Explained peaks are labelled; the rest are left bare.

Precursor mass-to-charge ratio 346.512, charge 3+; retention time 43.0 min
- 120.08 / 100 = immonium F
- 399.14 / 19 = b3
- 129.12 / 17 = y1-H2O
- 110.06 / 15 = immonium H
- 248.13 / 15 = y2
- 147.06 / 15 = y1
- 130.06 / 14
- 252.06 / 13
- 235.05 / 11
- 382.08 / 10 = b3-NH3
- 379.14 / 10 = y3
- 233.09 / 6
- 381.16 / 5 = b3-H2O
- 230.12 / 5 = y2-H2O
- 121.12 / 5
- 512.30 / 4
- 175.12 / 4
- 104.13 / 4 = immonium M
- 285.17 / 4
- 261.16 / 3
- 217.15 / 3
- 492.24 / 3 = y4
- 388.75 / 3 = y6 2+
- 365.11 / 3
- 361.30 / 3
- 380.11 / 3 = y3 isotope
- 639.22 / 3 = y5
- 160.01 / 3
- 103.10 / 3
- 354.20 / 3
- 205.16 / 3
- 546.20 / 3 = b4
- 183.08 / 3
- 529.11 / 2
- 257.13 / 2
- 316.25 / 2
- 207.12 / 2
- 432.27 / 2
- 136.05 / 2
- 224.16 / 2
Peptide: FNHFIMTK
ID confidence: very high, 99%
Could also be: none
Mods: none; Chemical formula: C49H72N12O11S; Calculated monoisotopic mass: 1036.5164 Da; Intensity explained: 69%; Bond coverage: 6 of 7; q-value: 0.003; Neutral mass: 1036.514 Da; Order not fixed by the main ion series: F1-N2

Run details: Derived from Salmonella phage SPN3US. Sample conditions: material: cells; medium: M9CA medium with glucose. The sample was digested using trypsin. Tandem mass spectra were obtained on Orbitrap Fusion Lumos. Low-resolution MS/MS; allow 0.5 m/z on fragment masses.